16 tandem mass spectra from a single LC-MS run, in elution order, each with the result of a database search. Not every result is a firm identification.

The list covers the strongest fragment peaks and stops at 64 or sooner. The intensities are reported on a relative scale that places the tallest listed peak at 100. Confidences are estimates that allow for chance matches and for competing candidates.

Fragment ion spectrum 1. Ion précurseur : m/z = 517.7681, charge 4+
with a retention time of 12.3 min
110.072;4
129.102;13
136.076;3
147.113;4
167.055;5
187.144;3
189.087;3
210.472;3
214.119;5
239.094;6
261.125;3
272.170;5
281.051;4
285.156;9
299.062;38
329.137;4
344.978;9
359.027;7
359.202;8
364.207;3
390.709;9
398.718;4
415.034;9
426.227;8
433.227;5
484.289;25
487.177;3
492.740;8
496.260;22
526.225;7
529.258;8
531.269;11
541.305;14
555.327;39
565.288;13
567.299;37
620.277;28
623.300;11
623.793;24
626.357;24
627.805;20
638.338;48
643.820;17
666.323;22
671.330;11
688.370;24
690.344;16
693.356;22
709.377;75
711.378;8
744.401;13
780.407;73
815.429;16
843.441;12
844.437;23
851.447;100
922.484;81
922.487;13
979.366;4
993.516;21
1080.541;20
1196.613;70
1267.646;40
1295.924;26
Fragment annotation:
m/z 272.170: y2 +PR
m/z 359.202: y3 +S
m/z 496.260: y4 +H
m/z 567.299: y5 +A
m/z 638.338: y6 +A
m/z 709.377: y7 +A
m/z 780.407: y8 +A
m/z 390.709: y8²⁺
m/z 851.447: y9 +A
m/z 426.227: y9²⁺
m/z 922.484: y10 +A
m/z 993.516: y11 +A
m/z 1080.541: y12 +S
m/z 627.805: y14²⁺ +SS
m/z 671.330: y15²⁺ +S
m/z 484.289: b6
m/z 555.327: b7 +A
m/z 626.357: b8 +A
m/z 364.207: b9²⁺ +T
m/z 398.718: b10-H2O²⁺
m/z 529.258: b13-H2O²⁺
m/z 565.288: b14-NH3²⁺
m/z 189.087: internal TS
m/z 214.119: internal AAA
m/z 285.156: internal AAAA
m/z 110.072: H immonium
Plausible peptides: {"KAAAAAAATSSSSAAAAAAAHSPR": "99%"}
Formula: C84H142N30O31
Error: -1.2 ppm
Cleavages seen: 16 of 23
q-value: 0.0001
Species: Chlamydomonas reinhardtii
Measured neutral mass: 2067.043 Da

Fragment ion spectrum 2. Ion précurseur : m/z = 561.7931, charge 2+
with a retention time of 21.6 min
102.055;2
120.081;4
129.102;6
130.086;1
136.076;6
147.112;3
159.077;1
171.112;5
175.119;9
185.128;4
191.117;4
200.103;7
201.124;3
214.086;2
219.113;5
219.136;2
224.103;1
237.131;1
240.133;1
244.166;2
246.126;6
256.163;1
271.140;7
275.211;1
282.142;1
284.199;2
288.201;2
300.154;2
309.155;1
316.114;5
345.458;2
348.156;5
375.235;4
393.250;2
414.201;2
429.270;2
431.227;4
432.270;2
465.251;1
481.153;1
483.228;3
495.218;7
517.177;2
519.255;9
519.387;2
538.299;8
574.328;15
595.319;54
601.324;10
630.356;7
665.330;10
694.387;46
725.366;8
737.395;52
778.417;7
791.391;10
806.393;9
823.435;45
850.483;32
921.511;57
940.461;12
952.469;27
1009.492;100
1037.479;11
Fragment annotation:
m/z 175.119: y1 +R
m/z 288.201: y2 +I
m/z 375.235: y3 +S
m/z 538.299: y4 +Y
m/z 595.319: y5 +G
m/z 694.387: y6 +V
m/z 823.435: y7 +E
m/z 952.469: y8 +E
m/z 1009.492: y9 +G
m/z 171.112: b2 +LG
m/z 300.154: b3 +E
m/z 806.393: y7-NH3
m/z 282.142: b3-H2O
m/z 201.124: internal SI
m/z 316.114: internal GEE
m/z 102.055: E immonium
m/z 136.076: Y immonium
Plausible peptides: {"LGEEVGYSIR": "99%"}
Formula: C49H79N13O17
Error: -0.0 ppm
Cleavages seen: 9 of 9
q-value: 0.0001
Species: Chlamydomonas reinhardtii
Measured neutral mass: 1121.572 Da

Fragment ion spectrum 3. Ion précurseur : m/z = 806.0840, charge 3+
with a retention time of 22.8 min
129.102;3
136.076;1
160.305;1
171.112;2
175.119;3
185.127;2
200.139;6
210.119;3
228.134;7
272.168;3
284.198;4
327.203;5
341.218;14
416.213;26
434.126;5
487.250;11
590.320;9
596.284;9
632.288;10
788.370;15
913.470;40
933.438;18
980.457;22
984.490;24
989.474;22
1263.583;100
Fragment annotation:
m/z 175.119: y1 +R
m/z 1263.583: y11
m/z 632.288: y11²⁺
m/z 228.134: b2 +NI
m/z 341.218: b3 +L
m/z 980.457: y20-NH3²⁺
m/z 984.490: b21-H2O²⁺
m/z 200.139: a2
m/z 171.112: internal LG
Plausible peptides: {"NILVLGTASAAAAPHSHDSATQQR": "60%", "anything else": "40%"}
Measured neutral mass: 2415.230 Da

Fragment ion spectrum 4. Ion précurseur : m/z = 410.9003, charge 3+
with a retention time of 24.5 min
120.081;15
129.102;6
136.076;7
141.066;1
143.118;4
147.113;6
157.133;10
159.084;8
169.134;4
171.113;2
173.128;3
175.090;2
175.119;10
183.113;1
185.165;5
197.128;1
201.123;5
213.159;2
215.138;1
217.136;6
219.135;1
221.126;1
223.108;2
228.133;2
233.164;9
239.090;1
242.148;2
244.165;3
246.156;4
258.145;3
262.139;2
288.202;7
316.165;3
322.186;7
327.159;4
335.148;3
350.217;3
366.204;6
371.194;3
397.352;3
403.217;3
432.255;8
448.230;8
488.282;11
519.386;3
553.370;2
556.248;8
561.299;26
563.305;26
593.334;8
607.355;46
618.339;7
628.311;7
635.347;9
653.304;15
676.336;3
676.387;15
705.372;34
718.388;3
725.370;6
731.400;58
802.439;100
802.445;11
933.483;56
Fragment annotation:
m/z 175.119: y1 +R
m/z 432.255: y3 +KE
m/z 561.299: y4 +E
m/z 731.400: y6 +GL
m/z 366.204: y6²⁺
m/z 802.439: y7 +A
m/z 933.483: y8 +M
m/z 157.133: a2
m/z 143.118: internal GL-CO
m/z 171.113: internal GL
m/z 242.148: internal AGL
m/z 258.145: internal EK
m/z 371.194: internal AGLE
Plausible peptides: {"ALIMAGLEKER": "99%"}
Formula: C53H95N15O16S
Error: -0.9 ppm
Cleavages seen: 6 of 10
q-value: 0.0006
Species: Chlamydomonas reinhardtii
Measured neutral mass: 1229.679 Da

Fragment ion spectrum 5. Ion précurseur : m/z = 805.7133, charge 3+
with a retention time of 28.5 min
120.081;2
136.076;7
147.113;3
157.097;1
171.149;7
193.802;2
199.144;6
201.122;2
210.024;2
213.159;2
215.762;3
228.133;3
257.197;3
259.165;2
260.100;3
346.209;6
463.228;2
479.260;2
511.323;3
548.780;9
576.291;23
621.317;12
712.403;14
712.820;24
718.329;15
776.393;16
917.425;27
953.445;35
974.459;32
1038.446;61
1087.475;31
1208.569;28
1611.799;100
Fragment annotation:
m/z 147.113: y1 +K
m/z 346.209: y3 +AQ
m/z 576.291: y5 +TE
m/z 1038.446: y10
m/z 1208.569: y12 +GL
m/z 199.144: b2 +VV
m/z 974.459: y10-CH4SO
m/z 171.149: a2
m/z 228.133: internal VAG
m/z 120.081: F immonium
m/z 136.076: Y immonium
Plausible peptides: {"VVAGFAENQQYGLGGNSM(ox)TEAQK": "90%"}
Formula: C102H159N29O37S
Error: +0.3 ppm
Cleavages seen: 6 of 22
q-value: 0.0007
Species: Chlamydomonas reinhardtii
Measured neutral mass: 2414.118 Da

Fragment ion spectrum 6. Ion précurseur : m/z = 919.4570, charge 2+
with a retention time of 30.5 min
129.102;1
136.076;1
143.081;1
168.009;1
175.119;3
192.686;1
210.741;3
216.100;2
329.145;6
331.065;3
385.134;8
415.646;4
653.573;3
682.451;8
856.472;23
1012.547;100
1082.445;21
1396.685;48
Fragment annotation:
m/z 175.119: y1 +R
m/z 1012.547: y11
m/z 1396.685: y15
m/z 143.081: b2 +AA
m/z 329.145: b4 +AD
m/z 385.134: internal PDGD
Plausible peptides: {"AAADLPDGDPSGGLAGVAQR": "90%"}
Formula: C76H124N24O29
Error: +1.5 ppm
Cleavages seen: 5 of 19
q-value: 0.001
Species: Chlamydomonas reinhardtii
Measured neutral mass: 1836.899 Da

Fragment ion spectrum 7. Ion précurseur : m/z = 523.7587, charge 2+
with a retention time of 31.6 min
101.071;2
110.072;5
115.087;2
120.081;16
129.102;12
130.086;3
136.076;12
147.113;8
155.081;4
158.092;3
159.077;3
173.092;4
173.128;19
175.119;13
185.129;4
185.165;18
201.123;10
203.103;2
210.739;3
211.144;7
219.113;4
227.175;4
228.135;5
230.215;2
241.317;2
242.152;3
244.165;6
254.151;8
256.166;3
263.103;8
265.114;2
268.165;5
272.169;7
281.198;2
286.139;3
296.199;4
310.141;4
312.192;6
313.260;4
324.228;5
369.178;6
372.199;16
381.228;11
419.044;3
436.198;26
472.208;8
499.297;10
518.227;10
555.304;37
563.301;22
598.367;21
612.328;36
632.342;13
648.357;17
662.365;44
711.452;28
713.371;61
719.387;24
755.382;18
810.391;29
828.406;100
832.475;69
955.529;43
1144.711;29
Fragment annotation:
m/z 175.119: y1 +R
m/z 272.169: y2 +P
m/z 555.304: y4 +PW
m/z 612.328: y5 +G
m/z 713.371: y6 +T
m/z 828.406: y7 +D
m/z 219.113: b2 +AF
m/z 158.092: y1-NH3
m/z 810.391: y7-H2O
m/z 120.081: F immonium
Plausible peptides: {"AFDTGPWPR": "99%"}
Formula: C49H67N13O13
Error: +4.5 ppm
Cleavages seen: 6 of 8
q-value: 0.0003
Species: Chlamydomonas reinhardtii
Measured neutral mass: 1045.503 Da

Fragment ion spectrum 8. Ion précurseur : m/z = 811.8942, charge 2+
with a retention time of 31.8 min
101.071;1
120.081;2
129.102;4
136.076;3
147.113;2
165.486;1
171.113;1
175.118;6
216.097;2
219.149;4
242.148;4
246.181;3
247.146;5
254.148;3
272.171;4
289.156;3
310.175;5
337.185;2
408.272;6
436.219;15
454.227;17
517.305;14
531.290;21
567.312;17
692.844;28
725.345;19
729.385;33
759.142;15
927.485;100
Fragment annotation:
m/z 175.118: y1 +R
m/z 517.305: y5
m/z 729.385: y7 +PD
m/z 927.485: y9 +PT
m/z 247.146: b2 +VF
m/z 219.149: a2
m/z 120.081: F immonium
m/z 136.076: Y immonium
Plausible peptides: {"VFGNDYPTPDGTAIR": "90%"}
Formula: C72H107N19O24
Error: +0.1 ppm
Cleavages seen: 5 of 14
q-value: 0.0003
Measured neutral mass: 1621.774 Da

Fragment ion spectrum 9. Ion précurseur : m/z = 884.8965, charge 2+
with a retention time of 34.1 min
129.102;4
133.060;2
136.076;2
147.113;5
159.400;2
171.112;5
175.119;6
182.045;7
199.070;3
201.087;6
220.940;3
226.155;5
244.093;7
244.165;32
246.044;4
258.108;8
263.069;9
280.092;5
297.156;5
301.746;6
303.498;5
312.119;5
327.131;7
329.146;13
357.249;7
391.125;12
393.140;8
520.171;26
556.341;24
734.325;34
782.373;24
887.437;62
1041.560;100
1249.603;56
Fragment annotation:
m/z 147.113: y1 +K
m/z 244.165: y2 +P
m/z 357.249: y3 +L
m/z 263.069: b2 +DM(ox)
m/z 391.125: b3 +Q
m/z 520.171: b4 +E
m/z 129.102: y1-H2O
m/z 226.155: y2-H2O
m/z 199.070: b2-CH4SO
m/z 327.131: b3-CH4SO
m/z 329.146: internal QEA
m/z 393.140: internal DNY
m/z 136.076: Y immonium
Plausible peptides: {"DM(ox)QEAC(cam)VVDNYALPK": "90%"}
Formula: C74H117N19O27S2
Error: -1.3 ppm
Cleavages seen: 6 of 14
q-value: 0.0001
Species: Chlamydomonas reinhardtii
Measured neutral mass: 1767.778 Da

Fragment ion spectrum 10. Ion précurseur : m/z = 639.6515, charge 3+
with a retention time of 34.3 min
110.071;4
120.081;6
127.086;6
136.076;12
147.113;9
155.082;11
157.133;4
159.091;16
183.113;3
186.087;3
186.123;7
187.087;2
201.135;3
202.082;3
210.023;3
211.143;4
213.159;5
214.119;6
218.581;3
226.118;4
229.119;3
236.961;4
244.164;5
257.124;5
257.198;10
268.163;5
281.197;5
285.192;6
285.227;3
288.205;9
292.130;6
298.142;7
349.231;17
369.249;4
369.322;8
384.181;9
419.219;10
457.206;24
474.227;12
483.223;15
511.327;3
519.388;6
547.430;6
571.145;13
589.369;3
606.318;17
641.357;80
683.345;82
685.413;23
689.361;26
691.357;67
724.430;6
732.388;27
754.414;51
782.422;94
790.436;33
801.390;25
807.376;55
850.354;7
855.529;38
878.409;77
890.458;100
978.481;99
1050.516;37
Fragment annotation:
m/z 147.113: y1 +K
m/z 807.376: y7
m/z 878.409: y8 +A
m/z 257.124: b5²⁺
m/z 683.345: b7 +VA
m/z 782.422: b8 +V
m/z 606.318: b12²⁺
m/z 298.142: b6-NH3²⁺
m/z 754.414: a8
m/z 159.091: W immonium
Plausible peptides: {"RPGDSVAVWAATETAEEK": "90%"}
Formula: C82H129N23O30
Error: +2.7 ppm
Cleavages seen: 7 of 17
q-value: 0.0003
Measured neutral mass: 1915.933 Da

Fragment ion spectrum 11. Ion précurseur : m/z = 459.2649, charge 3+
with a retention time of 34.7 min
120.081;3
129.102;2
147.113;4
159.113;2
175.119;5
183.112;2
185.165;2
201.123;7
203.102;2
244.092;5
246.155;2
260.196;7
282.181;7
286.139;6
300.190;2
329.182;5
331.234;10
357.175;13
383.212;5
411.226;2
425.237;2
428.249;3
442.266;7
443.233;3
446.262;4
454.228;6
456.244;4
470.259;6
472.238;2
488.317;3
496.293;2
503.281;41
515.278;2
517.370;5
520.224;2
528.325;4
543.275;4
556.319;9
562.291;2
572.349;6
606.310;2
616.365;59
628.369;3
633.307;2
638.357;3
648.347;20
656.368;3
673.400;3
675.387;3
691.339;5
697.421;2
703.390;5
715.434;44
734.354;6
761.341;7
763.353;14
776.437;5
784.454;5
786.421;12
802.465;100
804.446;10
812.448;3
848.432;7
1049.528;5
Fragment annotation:
m/z 175.119: y1 +R
m/z 572.349: y6
m/z 673.400: y7 +T
m/z 443.233: b5
m/z 556.319: b6 +I
m/z 703.390: b7 +F
m/z 804.446: b8 +T
m/z 656.368: y7-NH3
m/z 802.465: y8-H2O
m/z 786.421: b8-H2O
m/z 528.325: a6
m/z 776.437: a8
m/z 120.081: F immonium
Plausible peptides: {"SRAGAIFTIGAVGR": "90%"}
Formula: C60H102N20O17
Error: -0.2 ppm
Cleavages seen: 5 of 13
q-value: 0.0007
Species: Chlamydomonas reinhardtii
Measured neutral mass: 1374.773 Da
Apparently also in the isolation window: ISVLGDALK (2+, m/z 458.28): y1 147.113, b2 201.123, y2 260.196, b3 300.190, y3 331.234, y4 446.262, y5 503.281, y6 616.365, y7 715.434

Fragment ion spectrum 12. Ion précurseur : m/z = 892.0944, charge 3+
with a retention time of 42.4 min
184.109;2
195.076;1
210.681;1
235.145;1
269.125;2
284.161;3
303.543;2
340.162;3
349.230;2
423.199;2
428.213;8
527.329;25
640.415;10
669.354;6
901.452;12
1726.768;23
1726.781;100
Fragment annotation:
m/z 527.329: y5
m/z 640.415: y6 +I
m/z 269.125: b3 +NPG
m/z 340.162: b4 +A
m/z 195.076: b2-NH3
m/z 184.109: a2
Plausible peptides: {"NPGAVC(cam)LVHPTC(cam)GPTQDDDIPGVVR": "60%", "anything else": "40%"}
Measured neutral mass: 2673.261 Da

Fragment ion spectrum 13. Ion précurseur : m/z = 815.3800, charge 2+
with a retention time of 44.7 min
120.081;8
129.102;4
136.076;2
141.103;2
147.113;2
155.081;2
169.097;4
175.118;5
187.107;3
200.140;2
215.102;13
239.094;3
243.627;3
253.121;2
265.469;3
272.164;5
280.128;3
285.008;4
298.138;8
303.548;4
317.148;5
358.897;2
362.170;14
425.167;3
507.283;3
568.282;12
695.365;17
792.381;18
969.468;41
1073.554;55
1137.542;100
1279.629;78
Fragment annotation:
m/z 147.113: y1 +K
m/z 1137.542: y11
m/z 215.102: b2 +DV
m/z 362.170: b3 +F
m/z 129.102: y1-H2O
m/z 187.107: a2
m/z 141.103: internal PA-CO
m/z 169.097: internal PA
m/z 120.081: F immonium
Plausible peptides: {"DVFMPALSSTM(ox)TEGK": "90%"}
Formula: C69H112N16O25S2
Error: +1.7 ppm
Cleavages seen: 4 of 14
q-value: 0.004
Species: Chlamydomonas reinhardtii
Measured neutral mass: 1628.745 Da

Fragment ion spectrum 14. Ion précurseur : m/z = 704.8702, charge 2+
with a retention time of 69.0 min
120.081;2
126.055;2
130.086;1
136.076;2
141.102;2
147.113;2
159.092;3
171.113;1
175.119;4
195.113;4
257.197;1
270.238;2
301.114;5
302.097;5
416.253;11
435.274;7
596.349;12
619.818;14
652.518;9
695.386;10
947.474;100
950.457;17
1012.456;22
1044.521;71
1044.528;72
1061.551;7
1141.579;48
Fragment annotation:
m/z 175.119: y1 +R
m/z 435.274: y3 +FL
m/z 947.474: y8
m/z 1044.528: y9 +P
m/z 1141.579: y10 +P
m/z 619.818: y11²⁺ +P
m/z 171.113: b2 +AV
m/z 195.113: internal PP
m/z 120.081: F immonium
m/z 159.092: W immonium
Plausible peptides: {"AVPPPPGWGDFLR": "99%"}
Formula: C68H97N17O16
Error: -2.9 ppm
Cleavages seen: 6 of 12
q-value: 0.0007
Species: Chlamydomonas reinhardtii
Measured neutral mass: 1407.726 Da

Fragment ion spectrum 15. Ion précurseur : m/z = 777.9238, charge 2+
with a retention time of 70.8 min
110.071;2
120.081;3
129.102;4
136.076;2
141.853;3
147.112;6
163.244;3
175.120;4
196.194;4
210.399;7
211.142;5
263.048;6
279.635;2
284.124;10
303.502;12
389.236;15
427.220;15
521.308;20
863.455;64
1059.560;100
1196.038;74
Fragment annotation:
m/z 147.112: y1 +K
m/z 389.236: y3 +LE
m/z 863.455: y7
m/z 1059.560: y9 +PV
m/z 211.142: b2 +LP
m/z 129.102: y1-H2O
m/z 284.124: internal PEG
m/z 120.081: F immonium
Plausible peptides: {"LPEGVPVPTEFLEK": "90%"}
Formula: C73H115N15O22
Error: -0.7 ppm
Cleavages seen: 5 of 13
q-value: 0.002
Species: Chlamydomonas reinhardtii
Measured neutral mass: 1553.833 Da

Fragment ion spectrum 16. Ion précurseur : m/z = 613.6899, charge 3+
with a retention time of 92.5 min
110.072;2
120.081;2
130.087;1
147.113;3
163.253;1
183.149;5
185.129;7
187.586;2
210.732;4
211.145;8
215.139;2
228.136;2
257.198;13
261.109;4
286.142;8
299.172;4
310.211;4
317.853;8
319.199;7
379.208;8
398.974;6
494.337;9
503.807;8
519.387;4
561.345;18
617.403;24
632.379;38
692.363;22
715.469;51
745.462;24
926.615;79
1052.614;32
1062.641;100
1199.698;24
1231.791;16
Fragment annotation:
m/z 147.113: y1 +K
m/z 561.345: y5
m/z 632.379: y6 +A
m/z 745.462: y7 +L
m/z 1062.641: y10 +GFL
m/z 1199.698: y11 +H
m/z 286.142: b3 +GVE
m/z 130.087: y1-NH3
m/z 379.208: internal GLAH
m/z 110.072: H immonium
m/z 120.081: F immonium
Plausible peptides: {"GVEIGLAHGFLLAGPFIK": "90%"}
Formula: C89H139N21O21
Error: +1.3 ppm
Cleavages seen: 7 of 17
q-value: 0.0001
Species: Chlamydomonas reinhardtii
Measured neutral mass: 1838.048 Da

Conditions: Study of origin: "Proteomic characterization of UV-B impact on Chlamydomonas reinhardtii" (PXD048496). Derived from Chlamydomonas reinhardtii. Sample conditions: material: cells, membrane-enriched pellet; treatment: control (UV-B blocked); time: 16 h; medium: High Salt Medium. Digestion was done with trypsin. What were the spectra measured on? Q Exactive HF.